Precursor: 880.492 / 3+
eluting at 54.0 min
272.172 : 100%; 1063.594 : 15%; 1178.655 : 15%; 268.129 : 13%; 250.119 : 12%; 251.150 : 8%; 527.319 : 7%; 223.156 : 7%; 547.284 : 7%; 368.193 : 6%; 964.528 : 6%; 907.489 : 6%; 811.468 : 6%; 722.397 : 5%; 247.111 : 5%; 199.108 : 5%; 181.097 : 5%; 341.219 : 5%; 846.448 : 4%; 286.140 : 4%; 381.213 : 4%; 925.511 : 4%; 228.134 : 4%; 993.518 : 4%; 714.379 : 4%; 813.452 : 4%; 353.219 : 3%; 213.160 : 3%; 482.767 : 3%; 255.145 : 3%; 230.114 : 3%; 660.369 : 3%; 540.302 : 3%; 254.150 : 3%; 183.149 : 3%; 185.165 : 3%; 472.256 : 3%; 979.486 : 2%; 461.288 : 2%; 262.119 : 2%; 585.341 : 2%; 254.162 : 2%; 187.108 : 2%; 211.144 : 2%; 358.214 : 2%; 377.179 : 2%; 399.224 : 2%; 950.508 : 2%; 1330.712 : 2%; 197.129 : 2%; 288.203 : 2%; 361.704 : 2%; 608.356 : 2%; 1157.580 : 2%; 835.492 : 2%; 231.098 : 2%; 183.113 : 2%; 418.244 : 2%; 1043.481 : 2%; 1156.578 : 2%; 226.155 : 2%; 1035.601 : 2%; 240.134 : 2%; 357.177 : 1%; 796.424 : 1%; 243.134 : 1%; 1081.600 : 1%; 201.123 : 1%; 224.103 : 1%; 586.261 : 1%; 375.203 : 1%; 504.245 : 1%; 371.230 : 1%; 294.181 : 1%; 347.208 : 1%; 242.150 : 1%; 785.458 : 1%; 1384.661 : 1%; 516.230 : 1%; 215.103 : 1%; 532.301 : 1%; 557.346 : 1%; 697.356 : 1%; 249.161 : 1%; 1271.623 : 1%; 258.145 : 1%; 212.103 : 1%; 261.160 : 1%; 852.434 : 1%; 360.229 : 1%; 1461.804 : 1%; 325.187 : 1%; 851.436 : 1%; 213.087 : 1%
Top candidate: HIPIFNLEVPTSLPGVNPTILDPR - confident, 99%
Modifications: none
Formula: C122H195N31O34
Calculated monoisotopic mass: 2638.4483 Da
Matched intensity: 69%
Protein: Phosphoenolpyruvate carboxykinase (ATP) (pckA, A0A191W0T9)
Neutral mass: 2638.454 Da
Residues the ladder does not order: H1-I2, P3-I4, P10-L13, G15-V16, P18-D22, P23-R24
Ion assignments:
272.172  y2
811.468  y7
925.511  y8
1081.600  y10
1178.655  y11
251.150  b2
461.288  b4
608.356  b5
722.397  b6
361.704  b6^2
418.244  b7^2
964.528  b8
482.767  b8^2
1063.594  b9
532.301  b9^2
1461.804  b13
254.162  y2-H2O
255.145  y2-NH3
1330.712  b12-H2O
223.156  a2
1035.601  a9
181.097  int PT-H2O
183.113  int SL-H2O
183.149  int IP-CO
197.129  int VP
199.108  int PT
201.123  int SL
211.144  int IP
212.103  int NP
213.087  int DP
228.134  int NL
243.134  int LE
254.150  int PGV
261.160  int IF
262.119  int FN
268.129  int PTS-H2O
286.140  int PTS
357.177  int NLE
358.214  int PIF
368.193  int PGVN
375.203  int IFN
399.224  int PTSL
472.256  int PIFN
504.245  int FNLE
540.302  int PTILD
585.341  int PIFNL
714.379  int PIFNLE

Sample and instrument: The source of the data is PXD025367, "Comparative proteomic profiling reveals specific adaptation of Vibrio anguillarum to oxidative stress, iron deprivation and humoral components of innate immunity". Organism: Vibrio anguillarum. The study examines how the fish pathogen Vibrio anguillarum adapts its proteome to conditions mimicking vibriosis: growth phase, oxidative stress, iron limitation and exposure to salmon serum (complement). Cell pellets and secretomes were profiled by label-free proteomics. The enzyme used for digestion was trypsin. Fragmentation was carried out by HCD, with Q Exactive as the instrument.